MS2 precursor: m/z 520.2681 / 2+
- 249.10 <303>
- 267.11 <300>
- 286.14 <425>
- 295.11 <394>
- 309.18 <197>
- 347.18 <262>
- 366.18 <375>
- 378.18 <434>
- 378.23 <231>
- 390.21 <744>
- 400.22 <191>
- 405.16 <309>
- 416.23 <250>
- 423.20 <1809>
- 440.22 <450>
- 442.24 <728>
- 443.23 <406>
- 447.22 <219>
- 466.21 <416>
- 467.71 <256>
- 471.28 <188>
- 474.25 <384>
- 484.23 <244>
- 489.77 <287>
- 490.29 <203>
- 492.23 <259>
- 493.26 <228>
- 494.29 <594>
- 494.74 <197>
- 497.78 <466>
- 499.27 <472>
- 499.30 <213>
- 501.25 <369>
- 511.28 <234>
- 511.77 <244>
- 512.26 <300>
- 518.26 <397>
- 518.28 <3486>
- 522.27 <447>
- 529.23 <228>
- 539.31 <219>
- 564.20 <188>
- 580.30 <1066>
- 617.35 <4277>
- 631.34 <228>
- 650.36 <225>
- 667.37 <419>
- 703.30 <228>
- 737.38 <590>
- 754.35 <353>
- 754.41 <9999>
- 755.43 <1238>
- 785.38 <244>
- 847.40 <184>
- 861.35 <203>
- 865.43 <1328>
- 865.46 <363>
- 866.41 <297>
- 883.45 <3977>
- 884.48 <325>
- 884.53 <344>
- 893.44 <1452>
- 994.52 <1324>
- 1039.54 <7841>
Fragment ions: y3 390.21, y4 518.28, y5 617.35, y5 2+ 309.18, y6 754.41, y7 883.45, b2 286.14, b3 423.20, b4 522.27, y4-NH3 501.25, y6-NH3 737.38, y7-H2O 865.43, y7-NH3 866.41, b7-H2O 847.40, prec-H2O 2+ 511.28, prec-NH3 2+ 511.77, prec 1039.54, internal EH-H2O 249.10, internal EH 267.11, internal EHV 366.18, internal VQQS 443.23
Proposed peptide: [Carbamidomethyl]-VEHVQQSR
Confidence: highly likely, 85%
Other contenders: nothing close
Intensity explained: 69%; Backbone bonds with an ion: 5 of 7; Measured neutral mass: 1038.522 Da; Stretches of unproven order: Q6-R8

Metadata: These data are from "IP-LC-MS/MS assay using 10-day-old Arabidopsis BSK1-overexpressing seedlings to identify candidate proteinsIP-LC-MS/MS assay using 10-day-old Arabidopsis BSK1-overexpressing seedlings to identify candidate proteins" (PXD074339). The sample material stems from Arabidopsis thaliana. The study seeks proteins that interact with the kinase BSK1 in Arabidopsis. Sample conditions: material: seedlings; time: 10 days; extract: anti-GFP immunoprecipitation. The sample was digested using trypsin. The spectra come from timsTOF Pro, and fragmentation was by CID.